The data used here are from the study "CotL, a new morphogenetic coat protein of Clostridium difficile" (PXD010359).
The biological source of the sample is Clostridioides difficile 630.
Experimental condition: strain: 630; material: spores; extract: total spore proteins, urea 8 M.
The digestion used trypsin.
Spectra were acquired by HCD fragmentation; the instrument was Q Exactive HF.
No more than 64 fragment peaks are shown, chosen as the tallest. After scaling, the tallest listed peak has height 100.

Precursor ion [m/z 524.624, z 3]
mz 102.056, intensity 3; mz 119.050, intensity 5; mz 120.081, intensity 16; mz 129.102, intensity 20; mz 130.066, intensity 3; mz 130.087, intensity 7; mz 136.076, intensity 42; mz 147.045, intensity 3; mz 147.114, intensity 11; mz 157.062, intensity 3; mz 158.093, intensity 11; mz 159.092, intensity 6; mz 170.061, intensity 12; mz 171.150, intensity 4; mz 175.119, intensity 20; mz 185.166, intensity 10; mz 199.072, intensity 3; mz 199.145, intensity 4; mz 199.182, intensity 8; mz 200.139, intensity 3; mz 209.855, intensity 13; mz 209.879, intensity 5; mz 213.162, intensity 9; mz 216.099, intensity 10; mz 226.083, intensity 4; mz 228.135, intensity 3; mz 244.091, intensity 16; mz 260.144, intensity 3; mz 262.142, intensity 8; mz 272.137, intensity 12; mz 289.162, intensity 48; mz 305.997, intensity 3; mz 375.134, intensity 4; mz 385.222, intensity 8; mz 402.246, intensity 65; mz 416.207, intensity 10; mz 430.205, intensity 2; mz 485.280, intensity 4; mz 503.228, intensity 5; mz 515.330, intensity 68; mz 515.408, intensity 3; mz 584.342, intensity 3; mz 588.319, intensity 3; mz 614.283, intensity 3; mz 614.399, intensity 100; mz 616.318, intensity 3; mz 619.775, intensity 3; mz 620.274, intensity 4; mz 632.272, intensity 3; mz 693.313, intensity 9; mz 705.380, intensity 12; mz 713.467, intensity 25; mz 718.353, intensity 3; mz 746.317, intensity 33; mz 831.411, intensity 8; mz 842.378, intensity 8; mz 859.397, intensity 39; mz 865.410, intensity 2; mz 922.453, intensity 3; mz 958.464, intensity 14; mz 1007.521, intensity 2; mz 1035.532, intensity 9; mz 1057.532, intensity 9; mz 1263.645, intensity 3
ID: NEMKENIVVLLGGR [99%]
Modifications: none; Molecular formula: C67H118N20O21S; Bond coverage: 11 of 13; Protein: ATP-dependent zinc metalloprotease FtsH (ftsH2, Q181G0); Residues: 479-492; Observed mass: 1570.850 Da; Residues whose order the peaks leave open: N1-E2
What each peak is:
mz 102.056, intensity 3, annotation imm. E; mz 119.050, intensity 5, annotation n/a; mz 120.081, intensity 16, annotation n/a; mz 129.102, intensity 20, annotation n/a; mz 130.066, intensity 3, annotation n/a; mz 130.087, intensity 7, annotation n/a; mz 136.076, intensity 42, annotation n/a; mz 147.045, intensity 3, annotation n/a; mz 147.114, intensity 11, annotation n/a; mz 157.062, intensity 3, annotation n/a; mz 158.093, intensity 11, annotation y1-NH3; mz 159.092, intensity 6, annotation n/a; mz 170.061, intensity 12, annotation n/a; mz 171.150, intensity 4, annotation internal-VV-CO; mz 175.119, intensity 20, annotation y1; mz 185.166, intensity 10, annotation internal-IV-CO; mz 199.072, intensity 3, annotation n/a; mz 199.145, intensity 4, annotation internal-VV; mz 199.182, intensity 8, annotation n/a; mz 200.139, intensity 3, annotation internal-NI-CO; mz 209.855, intensity 13, annotation n/a; mz 209.879, intensity 5, annotation n/a; mz 213.162, intensity 9, annotation internal-IV; mz 216.099, intensity 10, annotation a2; mz 226.083, intensity 4, annotation b2-H2O; mz 228.135, intensity 3, annotation internal-NI; mz 244.091, intensity 16, annotation b2; mz 260.144, intensity 3, annotation internal-MK; mz 262.142, intensity 8, annotation n/a; mz 272.137, intensity 12, annotation y3-NH3; mz 289.162, intensity 48, annotation y3; mz 305.997, intensity 3, annotation n/a; mz 375.134, intensity 4, annotation b3; mz 385.222, intensity 8, annotation y4-NH3; mz 402.246, intensity 65, annotation y4; mz 416.207, intensity 10, annotation n/a; mz 430.205, intensity 2, annotation b7(2+); mz 485.280, intensity 4, annotation n/a; mz 503.228, intensity 5, annotation b4; mz 515.330, intensity 68, annotation y5; mz 515.408, intensity 3, annotation n/a; mz 584.342, intensity 3, annotation n/a; mz 588.319, intensity 3, annotation n/a; mz 614.283, intensity 3, annotation n/a; mz 614.399, intensity 100, annotation y6; mz 616.318, intensity 3, annotation n/a; mz 619.775, intensity 3, annotation n/a; mz 620.274, intensity 4, annotation n/a; mz 632.272, intensity 3, annotation b5; mz 693.313, intensity 9, annotation n/a; mz 705.380, intensity 12, annotation n/a; mz 713.467, intensity 25, annotation y7; mz 718.353, intensity 3, annotation n/a; mz 746.317, intensity 33, annotation b6; mz 831.411, intensity 8, annotation n/a; mz 842.378, intensity 8, annotation b7-NH3; mz 859.397, intensity 39, annotation b7; mz 865.410, intensity 2, annotation n/a; mz 922.453, intensity 3, annotation n/a; mz 958.464, intensity 14, annotation b8; mz 1007.521, intensity 2, annotation n/a; mz 1035.532, intensity 9, annotation n/a; mz 1057.532, intensity 9, annotation b9; mz 1263.645, intensity 3, annotation n/a